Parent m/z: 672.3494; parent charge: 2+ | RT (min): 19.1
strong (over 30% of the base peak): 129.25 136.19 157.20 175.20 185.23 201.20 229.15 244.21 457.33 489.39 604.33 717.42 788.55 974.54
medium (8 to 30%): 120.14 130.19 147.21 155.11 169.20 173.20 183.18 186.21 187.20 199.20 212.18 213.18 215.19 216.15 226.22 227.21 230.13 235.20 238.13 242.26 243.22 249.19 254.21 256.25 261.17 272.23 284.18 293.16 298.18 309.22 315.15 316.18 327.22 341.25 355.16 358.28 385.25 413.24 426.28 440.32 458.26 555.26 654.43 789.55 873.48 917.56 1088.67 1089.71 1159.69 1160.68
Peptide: LAANGEAIDSLNR
Confidence in the match: 99%
Next best: none
Molecular formula: C55H94N18O21
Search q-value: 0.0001
From protein: Uncharacterized protein YJR142W (100576795, A0A7M7GB51)
Observed mass: 1342.684 Da
Fragment annotation: 175.20: y(1)+, 489.39: y(4)+, 604.33: y(5)+, 717.42: y(6)+, 788.55: y(7)+, 917.56: y(8)+, 974.54: y(9)+, 1088.67: y(10)+, 1159.69: y(11)+, 185.23: b(2)+, 256.25: b(3)+, 272.23: y(2)-NH3+, 385.25: y(3)-NH3+, 238.13: b(3)-H2O+, 157.20: a(2)+ or y(1)-H2O+, 789.55: y(7)+ isotope, 1089.71: y(10)+ isotope, 1160.68: y(11)+ isotope

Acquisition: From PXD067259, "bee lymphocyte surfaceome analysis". Sample from Apis mellifera. Hemolymph hemocytes pelleted, washed with EDTA-DPBS or EDTA-ABC, cell-surface shaving with trypsin 1 h at 37°C, supernatant further digested 16 h, Omix tip cleanup; nano LC (uPAC column) on Orbitrap Exploris 240, 60 min DDA shotgun. Experimental condition: material: hemocytes; extract: cell-surface tryptic shaving peptides. Digestion of the proteins employed trypsin. Spectra from Orbitrap Exploris 240, fragmentation method HCD. The fragment scans are low resolution (about ±0.5 m/z).